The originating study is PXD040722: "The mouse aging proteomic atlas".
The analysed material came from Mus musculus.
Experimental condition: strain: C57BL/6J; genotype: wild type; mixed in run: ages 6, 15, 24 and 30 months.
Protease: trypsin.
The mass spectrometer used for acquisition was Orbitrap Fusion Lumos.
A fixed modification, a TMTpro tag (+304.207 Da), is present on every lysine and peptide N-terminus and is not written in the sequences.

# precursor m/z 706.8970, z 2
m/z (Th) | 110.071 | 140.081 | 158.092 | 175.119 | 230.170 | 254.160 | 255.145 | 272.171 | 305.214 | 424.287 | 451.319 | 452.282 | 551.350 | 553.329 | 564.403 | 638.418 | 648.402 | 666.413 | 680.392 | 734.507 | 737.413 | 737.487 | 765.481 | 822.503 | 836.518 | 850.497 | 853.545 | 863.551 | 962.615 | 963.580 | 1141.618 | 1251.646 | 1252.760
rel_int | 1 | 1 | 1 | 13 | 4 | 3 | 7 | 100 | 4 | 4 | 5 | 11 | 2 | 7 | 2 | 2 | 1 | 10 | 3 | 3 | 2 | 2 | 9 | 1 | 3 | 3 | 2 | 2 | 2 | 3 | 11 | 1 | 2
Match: FTLVAW(+3.99)DPR (prob. 0.90)
Modified residues: oxidation to kynurenine on W6
Elemental formula: C60[13C]7H102N14[15N]2O17
Monoisotopic mass: 1411.7784 Da
Mass error: +0.7 ppm
Bond coverage: 7 of 8
Precursor neutral mass: 1411.779 Da
Residues the ladder does not order: W6-D7
Peaks accounted for:
158.092 y1-NH3
175.119 y1
254.160 y2-H2O
255.145 y2-NH3
272.171 y2
305.214 intact tag
424.287 a1
452.282 b1
553.329 b2
638.418 a3
648.402 b3-H2O
666.413 b3
737.487 a4
765.481 b4
836.518 b5
1141.618 b7